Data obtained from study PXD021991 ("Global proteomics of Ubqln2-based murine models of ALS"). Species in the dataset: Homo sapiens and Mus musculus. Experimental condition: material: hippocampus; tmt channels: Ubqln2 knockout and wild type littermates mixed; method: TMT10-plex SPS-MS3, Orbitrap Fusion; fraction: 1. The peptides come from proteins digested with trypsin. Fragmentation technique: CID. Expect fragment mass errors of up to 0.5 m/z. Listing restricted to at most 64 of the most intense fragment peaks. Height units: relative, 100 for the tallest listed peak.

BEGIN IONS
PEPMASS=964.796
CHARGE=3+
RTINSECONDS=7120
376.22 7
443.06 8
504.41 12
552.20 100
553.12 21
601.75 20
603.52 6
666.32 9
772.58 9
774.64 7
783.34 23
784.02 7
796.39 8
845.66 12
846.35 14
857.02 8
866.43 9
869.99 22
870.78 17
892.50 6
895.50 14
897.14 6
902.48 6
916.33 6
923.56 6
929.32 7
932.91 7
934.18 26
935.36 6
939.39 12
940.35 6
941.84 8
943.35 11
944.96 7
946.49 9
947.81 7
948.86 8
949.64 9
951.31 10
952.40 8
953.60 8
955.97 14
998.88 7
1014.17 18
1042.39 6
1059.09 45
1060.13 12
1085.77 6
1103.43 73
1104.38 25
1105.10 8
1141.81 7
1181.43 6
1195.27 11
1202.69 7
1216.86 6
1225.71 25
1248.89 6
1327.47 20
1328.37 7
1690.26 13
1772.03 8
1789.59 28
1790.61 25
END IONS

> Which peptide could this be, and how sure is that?
  NTLNPYYNEAFSFEVPC(cam)DQVQK(tmt) (99%)

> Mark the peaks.
* 376.22 = y1
* 443.06 = b4
* 504.41 = y2
* 552.20 = y7++
* 601.75 = y8++
* 603.52 = y3
* 666.32 = y9++
* 783.34 = y11++
* 845.66 = b14++
* 846.35 = y5
* 857.02 = y12++
* 866.43 = b7
* 892.50 = y13++
* 895.50 = b15++
* 947.81 = y14-H2O++
* 1014.17 = y15++
* 1103.43 = y7
* 1104.38 = y7 iso1
* 1195.27 = b20++
* 1202.69 = y8
* 1225.71 = y18++
* 1327.47 = b11
* 1328.37 = b11 iso1
* 1789.59 = b15
* 1790.61 = b15 iso1